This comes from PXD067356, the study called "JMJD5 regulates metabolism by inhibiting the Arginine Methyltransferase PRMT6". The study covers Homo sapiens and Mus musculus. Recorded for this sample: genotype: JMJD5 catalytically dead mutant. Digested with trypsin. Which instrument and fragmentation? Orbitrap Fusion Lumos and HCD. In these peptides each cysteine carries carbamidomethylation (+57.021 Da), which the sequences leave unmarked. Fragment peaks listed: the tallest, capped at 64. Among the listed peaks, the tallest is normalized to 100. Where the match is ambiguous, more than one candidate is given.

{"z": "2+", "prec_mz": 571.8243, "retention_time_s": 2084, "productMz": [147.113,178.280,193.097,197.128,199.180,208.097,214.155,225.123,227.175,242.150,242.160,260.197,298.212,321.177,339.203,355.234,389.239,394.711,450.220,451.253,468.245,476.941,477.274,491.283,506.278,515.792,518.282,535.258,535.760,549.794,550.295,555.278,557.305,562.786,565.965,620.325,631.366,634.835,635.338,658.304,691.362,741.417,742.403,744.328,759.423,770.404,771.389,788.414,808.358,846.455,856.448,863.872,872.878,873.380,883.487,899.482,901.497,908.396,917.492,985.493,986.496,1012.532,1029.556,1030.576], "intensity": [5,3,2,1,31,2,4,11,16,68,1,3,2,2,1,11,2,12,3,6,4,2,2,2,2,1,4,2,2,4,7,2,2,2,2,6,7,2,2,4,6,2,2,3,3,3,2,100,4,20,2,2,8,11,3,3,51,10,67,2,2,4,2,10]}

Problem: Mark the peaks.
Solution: {"y1 +K": 147.11, "y3 +SS": 321.18, "y4 +E": 450.22, "y6 +GL": 620.33, "y7 +A": 691.36, "y8 +P": 788.41, "y8^2+": 394.71, "y9 +L": 901.50, "y9^2+": 451.25, "y10 +Q": 1029.56, "b2 +LQ": 242.15, "b3 +L": 355.23, "y8-H2O": 770.40, "y8-NH3": 771.39, "y9-H2O": 883.49, "y10-NH3": 1012.53, "y10-H2O^2+": 506.28, "b2-NH3": 225.12, "a2": 214.16, "internal-QLP": 339.20, "internal-PAGLE": 468.25, "internal-PAGLES": 555.28}

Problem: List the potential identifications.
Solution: LQLPAGLESSK
Est. probability: 99%
Runners-up: n/a
Looks chimeric with: LLASQLEEIK, charge 2, m/z 572.33; its peaks: b2 227.18, y2 260.20, b3 298.21, y3 389.24, y4 518.28, y5 631.37, y6 759.42, y7 846.46, y8 917.49, y9 1030.58